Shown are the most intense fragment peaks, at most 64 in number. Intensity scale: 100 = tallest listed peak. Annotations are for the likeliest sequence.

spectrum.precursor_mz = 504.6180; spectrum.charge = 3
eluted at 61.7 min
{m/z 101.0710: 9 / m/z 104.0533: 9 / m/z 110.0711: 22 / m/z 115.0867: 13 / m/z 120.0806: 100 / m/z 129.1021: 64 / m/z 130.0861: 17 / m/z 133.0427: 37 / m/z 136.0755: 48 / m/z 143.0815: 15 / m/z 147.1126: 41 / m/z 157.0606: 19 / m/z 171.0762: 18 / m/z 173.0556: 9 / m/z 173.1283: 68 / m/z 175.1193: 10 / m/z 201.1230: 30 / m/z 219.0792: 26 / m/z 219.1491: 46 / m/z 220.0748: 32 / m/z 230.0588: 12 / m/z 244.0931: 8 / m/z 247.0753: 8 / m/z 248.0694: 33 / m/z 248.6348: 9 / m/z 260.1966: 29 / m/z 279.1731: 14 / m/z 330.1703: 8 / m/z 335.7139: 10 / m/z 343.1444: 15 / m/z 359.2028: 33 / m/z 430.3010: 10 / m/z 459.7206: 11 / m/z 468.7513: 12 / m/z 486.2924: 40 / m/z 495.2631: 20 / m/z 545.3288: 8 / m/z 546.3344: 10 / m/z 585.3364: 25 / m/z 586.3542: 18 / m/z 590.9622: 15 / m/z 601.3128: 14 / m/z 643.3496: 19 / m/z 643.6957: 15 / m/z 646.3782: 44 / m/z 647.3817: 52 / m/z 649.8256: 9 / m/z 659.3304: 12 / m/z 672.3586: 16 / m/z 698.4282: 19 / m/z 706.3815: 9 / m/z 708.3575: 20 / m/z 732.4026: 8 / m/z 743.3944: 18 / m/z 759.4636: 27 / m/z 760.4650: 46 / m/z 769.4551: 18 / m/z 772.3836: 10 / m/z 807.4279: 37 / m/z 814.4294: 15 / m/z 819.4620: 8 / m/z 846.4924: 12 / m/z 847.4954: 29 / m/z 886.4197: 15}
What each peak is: 147.11 y1 +K | 260.20 y2 +L | 486.29 y4 +PE | 601.31 y5 +D | 672.36 y6 +A | 743.39 y7 +A | 814.43 y8 +A | 201.12 b2 +TV | 585.34 b5 +REV | 769.46 b7 +LA | 129.10 y1-H2O | 130.09 y1-NH3 | 173.13 a2
Call: TVREVLAAADPELK
Confidence: confident
PTMs: none | Elemental formula: C66H114N18O22 | Calculated monoisotopic mass: 1510.8355 Da | Mass error: -2.2 ppm | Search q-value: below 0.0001 | Residues whose order the peaks leave open: T1-V2, R3-V5, P11-E12

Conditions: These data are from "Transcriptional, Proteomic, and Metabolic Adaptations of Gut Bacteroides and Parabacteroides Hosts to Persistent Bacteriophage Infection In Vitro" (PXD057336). For digestion, trypsin was used. MS2 spectra: HCD, acquired on Orbitrap Exploris 480.